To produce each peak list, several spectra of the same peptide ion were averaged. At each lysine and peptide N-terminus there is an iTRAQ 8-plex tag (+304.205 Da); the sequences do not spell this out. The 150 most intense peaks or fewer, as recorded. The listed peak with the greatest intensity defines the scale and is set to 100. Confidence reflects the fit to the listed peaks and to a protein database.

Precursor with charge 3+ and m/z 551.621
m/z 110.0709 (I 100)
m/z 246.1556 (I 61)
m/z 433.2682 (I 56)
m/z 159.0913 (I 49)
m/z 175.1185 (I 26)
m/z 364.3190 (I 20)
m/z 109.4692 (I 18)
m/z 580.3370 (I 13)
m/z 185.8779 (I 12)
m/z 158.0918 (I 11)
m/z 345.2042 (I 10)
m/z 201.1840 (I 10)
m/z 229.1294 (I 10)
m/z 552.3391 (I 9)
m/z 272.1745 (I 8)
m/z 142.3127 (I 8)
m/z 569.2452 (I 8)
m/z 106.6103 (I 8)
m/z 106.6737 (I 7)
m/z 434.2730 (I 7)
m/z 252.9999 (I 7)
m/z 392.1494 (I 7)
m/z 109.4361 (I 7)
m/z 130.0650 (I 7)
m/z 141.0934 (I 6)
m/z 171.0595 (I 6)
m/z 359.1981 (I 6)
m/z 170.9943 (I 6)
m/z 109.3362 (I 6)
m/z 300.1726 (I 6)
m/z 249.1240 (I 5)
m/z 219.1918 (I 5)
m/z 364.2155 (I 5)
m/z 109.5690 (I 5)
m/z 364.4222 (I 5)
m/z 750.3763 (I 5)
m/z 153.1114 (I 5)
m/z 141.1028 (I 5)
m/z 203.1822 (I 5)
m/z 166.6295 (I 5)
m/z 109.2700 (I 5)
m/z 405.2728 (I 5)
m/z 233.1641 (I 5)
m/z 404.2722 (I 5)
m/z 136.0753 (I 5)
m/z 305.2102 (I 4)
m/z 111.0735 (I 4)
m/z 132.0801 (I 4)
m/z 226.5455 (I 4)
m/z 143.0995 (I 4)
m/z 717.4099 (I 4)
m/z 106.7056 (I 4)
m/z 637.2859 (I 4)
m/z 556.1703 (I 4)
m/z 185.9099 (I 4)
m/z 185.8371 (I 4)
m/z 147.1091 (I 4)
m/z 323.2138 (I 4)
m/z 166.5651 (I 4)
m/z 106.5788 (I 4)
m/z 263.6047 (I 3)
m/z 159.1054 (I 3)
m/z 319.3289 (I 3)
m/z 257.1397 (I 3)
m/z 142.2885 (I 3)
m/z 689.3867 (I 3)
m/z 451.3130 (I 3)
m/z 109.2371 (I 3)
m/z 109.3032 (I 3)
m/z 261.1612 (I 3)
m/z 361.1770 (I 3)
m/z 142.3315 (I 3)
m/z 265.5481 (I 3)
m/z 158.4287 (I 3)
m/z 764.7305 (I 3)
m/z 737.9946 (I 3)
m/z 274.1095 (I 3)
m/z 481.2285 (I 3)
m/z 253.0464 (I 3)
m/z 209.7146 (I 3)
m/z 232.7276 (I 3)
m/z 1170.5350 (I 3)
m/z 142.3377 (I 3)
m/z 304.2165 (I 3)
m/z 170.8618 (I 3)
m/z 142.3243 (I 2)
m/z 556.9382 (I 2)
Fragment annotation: 175.1185 [y1+], 246.1556 [y2+], 361.1770 [y3+], 637.2859 [y5+], 750.3763 [y6+], 433.2682 [b1+], 580.3370 [b2+], 359.1981 [b3++], 158.0918 [y1-NH3+], 229.1294 [y2-NH3+], 405.2728 [a1+], 233.1641 [internal LF-CO], 261.1612 [internal LF], 272.1745 [internal WL-CO], 300.1726 [internal WL], 392.1494 [internal FED], 110.0709 [immonium H], 159.0913 [immonium W], 305.2102 [whole tag], 111.0735 [immonium H isotope], 434.2730 [b1+ isotope]
Top candidate: QFHWLFEDAR, 0.99
Molecular formula: C71[13C]7H109N20[15N]O19; Stretches of unproven order: F6-E7

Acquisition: The analysed material came from Arabidopsis thaliana. The technique used to fragment the peptides was HCD.